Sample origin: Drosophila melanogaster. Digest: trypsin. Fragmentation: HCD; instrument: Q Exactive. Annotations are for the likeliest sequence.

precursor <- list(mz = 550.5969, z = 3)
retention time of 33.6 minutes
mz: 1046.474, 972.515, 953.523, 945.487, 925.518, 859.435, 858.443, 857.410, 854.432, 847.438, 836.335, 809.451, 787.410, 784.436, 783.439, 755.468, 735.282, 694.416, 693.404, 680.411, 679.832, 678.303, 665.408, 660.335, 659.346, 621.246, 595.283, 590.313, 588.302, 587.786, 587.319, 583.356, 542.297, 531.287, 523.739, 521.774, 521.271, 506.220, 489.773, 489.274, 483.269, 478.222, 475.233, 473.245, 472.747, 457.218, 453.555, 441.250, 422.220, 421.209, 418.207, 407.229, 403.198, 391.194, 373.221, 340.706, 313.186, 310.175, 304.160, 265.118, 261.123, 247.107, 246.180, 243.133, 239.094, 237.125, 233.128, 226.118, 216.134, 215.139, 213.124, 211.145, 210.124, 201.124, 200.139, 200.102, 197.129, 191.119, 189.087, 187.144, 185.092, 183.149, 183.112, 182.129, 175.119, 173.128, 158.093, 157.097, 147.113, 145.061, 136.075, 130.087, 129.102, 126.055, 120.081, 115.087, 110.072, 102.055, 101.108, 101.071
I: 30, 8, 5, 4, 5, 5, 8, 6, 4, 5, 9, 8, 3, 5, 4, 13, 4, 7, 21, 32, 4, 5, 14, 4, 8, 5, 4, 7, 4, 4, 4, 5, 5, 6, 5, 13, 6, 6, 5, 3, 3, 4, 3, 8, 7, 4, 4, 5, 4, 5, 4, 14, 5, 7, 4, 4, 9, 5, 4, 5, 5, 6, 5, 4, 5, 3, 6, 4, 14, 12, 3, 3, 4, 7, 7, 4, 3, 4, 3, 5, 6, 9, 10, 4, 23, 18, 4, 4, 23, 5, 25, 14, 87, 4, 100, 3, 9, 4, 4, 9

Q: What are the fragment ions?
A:
  101.108 immonium K
  120.081 immonium F
  145.061 b(2)
  158.093 y(1)-NH3
  175.119 y(1)
  313.186 PSK internal
  391.194 y(3)
  453.555 y(12)^3
  506.220 y(4)
  523.739 y(9)^2
  587.786 y(10)^2
  621.246 y(5)
  679.832 y(12)^2
  735.282 y(6)
  836.335 y(7)
  1046.474 y(9)

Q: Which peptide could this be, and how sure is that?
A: SGFPSKPITNDDTDR
Assignment confidence: 0.99